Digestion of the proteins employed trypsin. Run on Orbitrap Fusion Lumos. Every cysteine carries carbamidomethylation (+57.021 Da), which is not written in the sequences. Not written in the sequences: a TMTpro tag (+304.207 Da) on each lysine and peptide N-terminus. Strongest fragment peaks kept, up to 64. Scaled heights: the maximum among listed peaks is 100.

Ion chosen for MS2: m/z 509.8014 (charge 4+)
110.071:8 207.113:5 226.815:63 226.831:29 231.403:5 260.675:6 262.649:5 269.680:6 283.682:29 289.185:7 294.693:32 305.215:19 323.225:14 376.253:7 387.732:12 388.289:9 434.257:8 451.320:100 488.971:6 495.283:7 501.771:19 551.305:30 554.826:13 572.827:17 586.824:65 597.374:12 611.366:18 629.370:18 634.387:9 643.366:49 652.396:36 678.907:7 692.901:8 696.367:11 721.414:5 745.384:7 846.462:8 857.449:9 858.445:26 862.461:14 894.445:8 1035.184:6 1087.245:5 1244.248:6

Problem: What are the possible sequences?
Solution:
- EPARPM[+15.9949]VAIVGGSK: 0.99

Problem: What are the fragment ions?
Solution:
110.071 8 n/a
207.113 5 n/a
226.815 63 n/a
226.831 29 n/a
231.403 5 n/a
260.675 6 y2-H2O++
262.649 5 n/a
269.680 6 y2++
283.682 29 n/a
289.185 7 y3-H2O++
294.693 32 n/a
305.215 19 cleaved tag
323.225 14 n/a
376.253 7 n/a
387.732 12 n/a
388.289 9 n/a
434.257 8 b1+
451.320 100 y1+
488.971 6 n/a
495.283 7 n/a
501.771 19 b6++
551.305 30 b7++
554.826 13 n/a
572.827 17 n/a
586.824 65 b8++
597.374 12 n/a
611.366 18 n/a
629.370 18 n/a
634.387 9 y4-H2O+
643.366 49 b9++
652.396 36 y4+
678.907 7 n/a
692.901 8 b10++
696.367 11 n/a
721.414 5 b11++
745.384 7 n/a
846.462 8 n/a
857.449 9 n/a
858.445 26 n/a
862.461 14 n/a
894.445 8 n/a
1035.184 6 n/a
1087.245 5 n/a
1244.248 6 n/a

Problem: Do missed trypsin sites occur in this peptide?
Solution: No site was missed.

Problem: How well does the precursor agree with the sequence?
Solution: The theoretical value, m/z 509.8009, yields a relative error of +1.0 ppm.